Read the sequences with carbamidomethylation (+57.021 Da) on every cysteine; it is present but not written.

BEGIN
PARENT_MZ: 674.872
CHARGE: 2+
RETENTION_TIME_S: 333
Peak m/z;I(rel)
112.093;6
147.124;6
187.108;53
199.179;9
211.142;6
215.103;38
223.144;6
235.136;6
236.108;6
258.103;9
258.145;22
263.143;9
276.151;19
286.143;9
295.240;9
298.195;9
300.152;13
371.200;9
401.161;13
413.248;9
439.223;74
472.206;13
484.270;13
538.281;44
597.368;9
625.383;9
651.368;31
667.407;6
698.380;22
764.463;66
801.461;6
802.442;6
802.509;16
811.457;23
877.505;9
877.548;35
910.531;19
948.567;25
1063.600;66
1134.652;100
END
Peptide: DVADALLLVYEK (prob. 99%)
PTMs: none; Molecular formula: C62H101N13O20; Neutral mass: 1347.729 Da; Order not shown by the fragments: D1-V2, E11-K12
Peak annotations: a2 = 187.108; b2 = 215.103; a3 = 258.145; y2 = 276.151; b3 = 286.143; b4 = 401.161; y3 = 439.223; b5 = 472.206; y4 = 538.281; y5 = 651.368; b7 = 698.380; y6 = 764.463; b8 = 811.457; y7 = 877.548; b9 = 910.531; y8 = 948.567; y9 = 1063.600; y10 = 1134.652

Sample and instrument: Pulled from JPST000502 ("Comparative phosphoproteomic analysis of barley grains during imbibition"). Sample conditions: organism: Hordeum vulgare; strain: Golden Promise; material: embryo; extract: phosphopeptide enrichment (HAMMOC, titania). For digestion, trypsin was used. Instrument for these spectra: TripleTOF 5600.